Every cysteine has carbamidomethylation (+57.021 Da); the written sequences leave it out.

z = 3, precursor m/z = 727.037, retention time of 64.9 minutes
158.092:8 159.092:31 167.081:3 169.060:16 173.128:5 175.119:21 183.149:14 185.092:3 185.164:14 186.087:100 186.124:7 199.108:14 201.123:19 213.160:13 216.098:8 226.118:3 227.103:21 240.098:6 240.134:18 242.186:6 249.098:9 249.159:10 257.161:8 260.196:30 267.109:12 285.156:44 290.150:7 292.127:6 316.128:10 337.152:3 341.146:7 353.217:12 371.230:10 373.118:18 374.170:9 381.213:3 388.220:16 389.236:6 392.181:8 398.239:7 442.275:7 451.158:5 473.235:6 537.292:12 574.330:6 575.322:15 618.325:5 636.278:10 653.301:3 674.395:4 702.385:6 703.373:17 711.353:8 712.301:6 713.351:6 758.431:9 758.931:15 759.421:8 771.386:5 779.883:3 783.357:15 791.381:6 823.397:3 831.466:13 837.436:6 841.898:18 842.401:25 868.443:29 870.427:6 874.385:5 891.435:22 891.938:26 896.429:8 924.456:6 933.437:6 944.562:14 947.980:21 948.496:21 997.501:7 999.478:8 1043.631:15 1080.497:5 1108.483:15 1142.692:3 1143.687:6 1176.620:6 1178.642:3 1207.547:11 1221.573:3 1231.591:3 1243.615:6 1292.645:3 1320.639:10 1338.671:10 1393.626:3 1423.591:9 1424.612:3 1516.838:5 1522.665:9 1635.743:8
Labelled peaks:
y2	260.196
y3	389.236
y4	575.322
y5	674.395
y6	837.436
y9	1178.642
y12++	711.353
y13++	791.381
y14++	841.898
y15++	891.435
y16++	947.980
y17++	997.501
b2	186.087
b3	285.156
b4	398.239
y2-H2O	242.186
y3-H2O	371.230
b2-NH3	169.060
b4-NH3	381.213
b9-H2O	868.443
a2	158.092
a3	257.161
imm(W)	159.092
y14++ 13C	842.401
y15++ 13C	891.938
Peptide: ANVLVTCGADRNAYVWELK, probability 99%
Modifications: only the fixed ones; Molecular formula: C96H151N27O29S; Backbone bonds with an ion: 12 of 18; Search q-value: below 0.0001; From protein: Actin-related protein 2/3 complex subunit (DPMN_024500, A0A9D4RBN6); Taxon: Dreissena polymorpha; Neutral mass: 2178.089 Da

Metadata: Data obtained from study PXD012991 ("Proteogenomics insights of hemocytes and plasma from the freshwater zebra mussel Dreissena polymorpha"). The sample comes from Dreissena polymorpha. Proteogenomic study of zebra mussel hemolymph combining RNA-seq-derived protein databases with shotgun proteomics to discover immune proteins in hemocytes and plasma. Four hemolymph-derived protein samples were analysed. enzyme=trypsin. Instrument | Q Exactive.